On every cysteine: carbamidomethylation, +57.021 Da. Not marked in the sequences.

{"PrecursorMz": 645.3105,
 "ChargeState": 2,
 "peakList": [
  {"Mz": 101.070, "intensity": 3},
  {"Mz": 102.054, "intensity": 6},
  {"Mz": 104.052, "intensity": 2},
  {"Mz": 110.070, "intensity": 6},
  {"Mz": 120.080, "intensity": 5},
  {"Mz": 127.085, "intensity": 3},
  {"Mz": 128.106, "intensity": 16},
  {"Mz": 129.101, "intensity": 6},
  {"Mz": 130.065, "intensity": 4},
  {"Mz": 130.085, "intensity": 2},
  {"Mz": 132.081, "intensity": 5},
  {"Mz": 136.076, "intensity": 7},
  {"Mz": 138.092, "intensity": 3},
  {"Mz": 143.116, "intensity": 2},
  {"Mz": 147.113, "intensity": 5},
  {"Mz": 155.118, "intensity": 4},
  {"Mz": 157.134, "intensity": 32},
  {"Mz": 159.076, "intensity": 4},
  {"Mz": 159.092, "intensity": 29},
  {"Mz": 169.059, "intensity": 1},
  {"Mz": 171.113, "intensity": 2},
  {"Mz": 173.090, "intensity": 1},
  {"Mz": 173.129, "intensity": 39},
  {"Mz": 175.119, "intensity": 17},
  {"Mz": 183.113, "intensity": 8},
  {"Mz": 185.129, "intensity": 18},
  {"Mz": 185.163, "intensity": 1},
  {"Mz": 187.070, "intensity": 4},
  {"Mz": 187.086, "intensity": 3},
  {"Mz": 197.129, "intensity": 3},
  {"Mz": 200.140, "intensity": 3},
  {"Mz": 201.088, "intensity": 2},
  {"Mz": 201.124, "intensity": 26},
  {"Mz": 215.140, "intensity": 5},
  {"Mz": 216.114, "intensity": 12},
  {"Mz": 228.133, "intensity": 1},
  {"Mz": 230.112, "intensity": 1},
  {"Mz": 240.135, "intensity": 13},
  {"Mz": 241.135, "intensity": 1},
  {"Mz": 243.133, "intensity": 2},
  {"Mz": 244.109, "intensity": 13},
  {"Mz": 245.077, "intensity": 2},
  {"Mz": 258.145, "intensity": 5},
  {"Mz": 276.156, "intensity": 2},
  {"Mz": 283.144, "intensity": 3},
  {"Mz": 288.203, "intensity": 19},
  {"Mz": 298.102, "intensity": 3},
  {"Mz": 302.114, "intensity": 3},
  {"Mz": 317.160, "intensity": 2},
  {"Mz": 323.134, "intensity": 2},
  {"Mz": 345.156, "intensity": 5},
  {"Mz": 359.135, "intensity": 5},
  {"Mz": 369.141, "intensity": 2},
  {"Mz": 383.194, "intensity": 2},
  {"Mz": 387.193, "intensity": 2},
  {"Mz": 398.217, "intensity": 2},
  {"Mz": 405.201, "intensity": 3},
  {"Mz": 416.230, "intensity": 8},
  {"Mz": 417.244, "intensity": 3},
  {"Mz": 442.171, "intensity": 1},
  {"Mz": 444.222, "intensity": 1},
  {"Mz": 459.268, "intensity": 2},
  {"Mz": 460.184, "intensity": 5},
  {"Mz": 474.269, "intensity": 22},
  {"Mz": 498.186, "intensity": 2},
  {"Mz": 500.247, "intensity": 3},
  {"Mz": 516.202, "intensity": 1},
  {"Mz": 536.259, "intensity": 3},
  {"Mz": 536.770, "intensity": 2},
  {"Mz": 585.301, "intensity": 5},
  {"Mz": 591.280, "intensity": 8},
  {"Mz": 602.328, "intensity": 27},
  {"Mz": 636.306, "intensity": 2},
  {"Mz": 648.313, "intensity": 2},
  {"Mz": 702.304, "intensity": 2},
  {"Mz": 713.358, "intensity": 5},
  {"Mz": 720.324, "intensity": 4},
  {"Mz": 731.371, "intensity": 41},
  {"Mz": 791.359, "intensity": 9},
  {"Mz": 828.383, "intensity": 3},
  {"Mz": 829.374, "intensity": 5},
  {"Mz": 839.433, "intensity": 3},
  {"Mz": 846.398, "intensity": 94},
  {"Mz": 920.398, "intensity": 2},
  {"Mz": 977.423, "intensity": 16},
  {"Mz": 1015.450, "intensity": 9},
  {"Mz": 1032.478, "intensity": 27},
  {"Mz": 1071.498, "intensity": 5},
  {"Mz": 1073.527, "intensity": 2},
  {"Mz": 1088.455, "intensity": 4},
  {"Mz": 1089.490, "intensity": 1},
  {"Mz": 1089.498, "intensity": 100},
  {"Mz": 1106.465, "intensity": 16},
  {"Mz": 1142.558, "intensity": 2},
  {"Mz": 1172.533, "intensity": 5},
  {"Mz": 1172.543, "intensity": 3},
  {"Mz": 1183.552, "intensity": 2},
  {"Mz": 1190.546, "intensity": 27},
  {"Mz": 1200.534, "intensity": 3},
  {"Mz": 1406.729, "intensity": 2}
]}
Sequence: VTGWDEQGEIR [confident]
Modifications: none; Formula: C55H84N16O20; Matched intensity: 71%; Neutral mass: 1288.606 Da; Order taken from the database: none
Annotated peaks:
mz,ion
101.070,imm(Q)
102.054,imm(E)
159.076,internal-TG
159.092,imm(W)
169.059,internal-GE-H2O
173.129,a2
175.119,y1
183.113,b2-H2O
187.070,internal-GE
201.124,b2
215.140,internal-EI-CO
216.114,internal-GW-CO
240.135,b3-H2O
241.135,b3-H2O isotope
243.133,internal-EI
244.109,internal-GW
245.077,internal-DE
258.145,b3
288.203,y2
302.114,internal-WD
345.156,internal-TGW
359.135,internal-GWD
416.230,a4
417.244,y3
444.222,b4
460.184,internal-TGWD
474.269,y4
585.301,y5-NH3
602.328,y5
636.306,precursor-H2O^2
713.358,y6-H2O
731.371,y6
828.383,y7-H2O
829.374,y7-NH3
846.398,y7
1015.450,y8-NH3
1032.478,y8
1071.498,y9-H2O
1089.498,y9
1172.533,y10-H2O
1190.546,y10

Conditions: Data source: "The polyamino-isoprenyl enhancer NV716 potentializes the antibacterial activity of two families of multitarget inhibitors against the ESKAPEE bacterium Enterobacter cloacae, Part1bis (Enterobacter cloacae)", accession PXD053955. The sample material stems from Enterobacter cloacae. Recorded for this sample: strain: ATCC 23355; material: cell lysate; extract: streptavidin enrichment of click-labelled proteins. Protease: trypsin. The instrument was Q Exactive Plus. Multiply charged fragments may be listed at their singly charged m/z, since the data were charge-deconvoluted.